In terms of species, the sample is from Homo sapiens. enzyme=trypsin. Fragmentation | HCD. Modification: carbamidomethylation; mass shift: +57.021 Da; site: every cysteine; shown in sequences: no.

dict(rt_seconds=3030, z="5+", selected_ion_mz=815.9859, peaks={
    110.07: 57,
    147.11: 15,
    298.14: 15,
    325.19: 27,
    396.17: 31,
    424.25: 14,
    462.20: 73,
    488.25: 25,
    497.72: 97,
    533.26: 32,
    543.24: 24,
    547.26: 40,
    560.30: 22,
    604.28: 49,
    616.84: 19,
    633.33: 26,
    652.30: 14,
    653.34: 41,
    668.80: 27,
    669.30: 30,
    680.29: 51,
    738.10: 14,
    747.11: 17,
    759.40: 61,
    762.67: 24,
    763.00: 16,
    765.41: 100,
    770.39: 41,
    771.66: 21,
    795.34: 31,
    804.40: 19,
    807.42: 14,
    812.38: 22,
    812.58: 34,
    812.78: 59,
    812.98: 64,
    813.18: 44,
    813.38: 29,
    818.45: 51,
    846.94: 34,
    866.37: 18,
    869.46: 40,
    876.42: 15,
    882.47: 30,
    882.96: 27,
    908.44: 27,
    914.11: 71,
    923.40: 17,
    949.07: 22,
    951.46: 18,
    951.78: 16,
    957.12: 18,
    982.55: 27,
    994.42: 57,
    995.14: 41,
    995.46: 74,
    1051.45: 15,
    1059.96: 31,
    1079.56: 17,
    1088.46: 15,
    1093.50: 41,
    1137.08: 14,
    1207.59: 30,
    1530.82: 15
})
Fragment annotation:
y1	147.11
y5	633.33
y6	770.39
y7	869.46
y8	982.55
y9^2+	560.30
y10^2+	616.84
y13^2+	765.41
y14^2+	846.94
y15^2+	882.47
y17^3+	653.34
y20^2+	1137.08
y25^3+	914.11
y26^3+	957.12
y27^3+	995.14
b3	396.17
b4	543.24
b5	680.29
b6	866.37
b7	923.40
b7^2+	462.20
b8	994.42
b8^2+	497.72
b9	1093.50
b9^2+	547.26
b10^2+	604.28
b11^2+	668.80
b19^2+	1059.96
b20^2+	1088.46
b21^3+	771.66
b22^3+	795.34
b19-NH3^2+	1051.45
a5	652.30
precursor-H2O^5+	812.38
precursor-NH3^5+	812.58
PAE internal	298.14
Imm-H	110.07
b11^2+ M+1	669.30
Candidate: (-17.03)-QFHFHWGAVNEGGSEHTVDGHAYPAELHLVHWNSVK
Estimated confidence: near certain, 99%
Other possibilities: -
Mods: cyclisation to pyroglutamate on the N-terminus
Chemical formula: C187H255N53O52
Calculated monoisotopic mass: 4074.8939 Da
Intensity explained: 64%
Cleavages seen: 22 of 35
Source protein: Carbonic anhydrase 5A, mitochondrial (CA5A, P35218)
Position in protein: 128-163
Species: Homo sapiens